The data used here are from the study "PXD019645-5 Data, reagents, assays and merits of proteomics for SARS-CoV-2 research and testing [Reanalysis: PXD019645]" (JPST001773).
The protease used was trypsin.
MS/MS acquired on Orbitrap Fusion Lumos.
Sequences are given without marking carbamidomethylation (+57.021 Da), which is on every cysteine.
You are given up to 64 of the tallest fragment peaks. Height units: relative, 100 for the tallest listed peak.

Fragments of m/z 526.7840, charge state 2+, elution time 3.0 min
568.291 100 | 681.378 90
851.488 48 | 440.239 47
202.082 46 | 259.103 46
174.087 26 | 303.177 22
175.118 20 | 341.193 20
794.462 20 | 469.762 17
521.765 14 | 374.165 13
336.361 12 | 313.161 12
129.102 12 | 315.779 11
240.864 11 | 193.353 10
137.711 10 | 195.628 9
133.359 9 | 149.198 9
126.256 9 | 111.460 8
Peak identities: 175.118 [y1]; 303.177 [y2]; 440.239 [y3]; 568.291 [y4]; 681.378 [y5]; 341.193 [y5(2+)]; 794.462 [y6]; 851.488 [y7]; 469.762 [y8(2+)]; 202.082 [b2]; 259.103 [b3]; 174.087 [a2]
Candidate: NSGLIQHQR
Match probability: 99%
Other possibilities: none
Formula: C43H73N17O14
Backbone bonds with an ion: 8 of 8
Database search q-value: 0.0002
Observed mass: 1051.553 Da
Order not fixed by the main ion series: none